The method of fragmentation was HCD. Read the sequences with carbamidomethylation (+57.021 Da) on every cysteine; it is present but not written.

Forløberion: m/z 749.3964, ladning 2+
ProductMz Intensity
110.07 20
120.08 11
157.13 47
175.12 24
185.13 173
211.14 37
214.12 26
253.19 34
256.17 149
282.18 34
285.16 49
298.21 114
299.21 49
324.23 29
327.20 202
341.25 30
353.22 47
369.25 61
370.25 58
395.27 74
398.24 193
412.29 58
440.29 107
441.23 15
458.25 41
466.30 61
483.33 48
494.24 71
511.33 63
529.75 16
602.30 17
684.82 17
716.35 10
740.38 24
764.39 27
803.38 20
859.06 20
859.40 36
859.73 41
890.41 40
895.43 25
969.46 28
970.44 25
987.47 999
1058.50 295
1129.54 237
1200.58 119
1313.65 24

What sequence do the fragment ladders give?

The precursor has m/z 749.3964 and charge 2+, which gives a neutral mass of 1496.778 Da.

Take water plus a proton (19.018) as the start and read the y series from the C-terminus:
y1 175.12: +156.10 = R
y3 458.25: +283.13 = possibly P + W
y5 602.30: +144.05 = possibly G + S
y6 716.35: +114.05 = N
y7 803.38: +87.03 = S
y8 890.41: +87.03 = S
y9 987.47: +97.06 = P
y10 1058.50: +71.03 = A
y11 1129.54: +71.04 = A
y12 1200.58: +71.04 = A
y13 1313.65: +113.07 = L/I
From the last y ion up to MH+: 184.14 = possibly A + L/I

b series | from N-terminus | start H+ (1.007):
b2 185.13: +184.12 = possibly A + L/I
b3 298.21: +113.08 = L/I
b4 369.25: +71.04 = A
b5 440.29: +71.04 = A
b6 511.33: +71.04 = A

Reading, N- to C-terminus: {184.12}LAAAPSSN{144.05}{283.13}R (unresolved stretches are given as masses). L stands for leucine or isoleucine, which have the same mass.

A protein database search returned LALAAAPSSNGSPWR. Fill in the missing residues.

Gap 184.12 -> LA (184.121)
Gap 144.05 -> GS (144.053)
Gap 283.13 -> PW (283.132)
The peptide's calculated mass is 1496.774 Da.

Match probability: 99%
Identified fragments: 157.13 = a2+ | 175.12 = y1+ | 185.13 = b2+ | 214.12 = int(AAA) | 256.17 = int(ALA) | 298.21 = b3+ | 327.20 = int(ALAA) | 341.25 = a4+ | 369.25 = b4+ | 412.29 = a5+ | 440.29 = b5+ | 441.23 = y3-NH3+ | 458.25 = y3+ | 483.33 = a6+ | 494.24 = y9++ | 511.33 = b6+ | 529.75 = y10++ | 602.30 = y5+ | 716.35 = y6+ | 803.38 = y7+ | 890.41 = y8+ | 969.46 = y9-H2O+ | 970.44 = y9-NH3+ | 987.47 = y9+ | 1058.50 = y10+ | 1129.54 = y11+ | 1200.58 = y12+ | 1313.65 = y13+